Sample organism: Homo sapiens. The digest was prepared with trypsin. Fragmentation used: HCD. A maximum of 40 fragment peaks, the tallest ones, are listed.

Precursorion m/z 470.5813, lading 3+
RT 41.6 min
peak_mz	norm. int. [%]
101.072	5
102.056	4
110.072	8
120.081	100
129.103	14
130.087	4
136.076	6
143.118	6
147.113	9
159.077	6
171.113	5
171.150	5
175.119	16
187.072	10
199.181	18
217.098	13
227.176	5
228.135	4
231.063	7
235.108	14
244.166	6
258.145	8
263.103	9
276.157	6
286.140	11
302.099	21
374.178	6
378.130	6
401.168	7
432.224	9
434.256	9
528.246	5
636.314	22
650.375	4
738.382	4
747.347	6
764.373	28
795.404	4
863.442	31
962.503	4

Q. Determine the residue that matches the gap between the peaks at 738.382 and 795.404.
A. Between the peaks lies a gap of 57.022, matching glycine (G), for which the residue mass is 57.021.

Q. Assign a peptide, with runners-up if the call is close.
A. LLETGTGPLHDEK
Estimated confidence: firm, 99%
Could also be: -

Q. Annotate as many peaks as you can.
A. 147.113 [y1], 276.157 [y2], 528.246 [y4], 738.382 [y6], 795.404 [y7], 227.176 [b2], 129.103 [y1-H2O], 130.087 [y1-NH3], 258.145 [y2-H2O], 199.181 [a2], 102.056 [E immonium], 110.072 [H immonium]

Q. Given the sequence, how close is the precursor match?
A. theoretical_mz=470.5805; error=+1.6 ppm.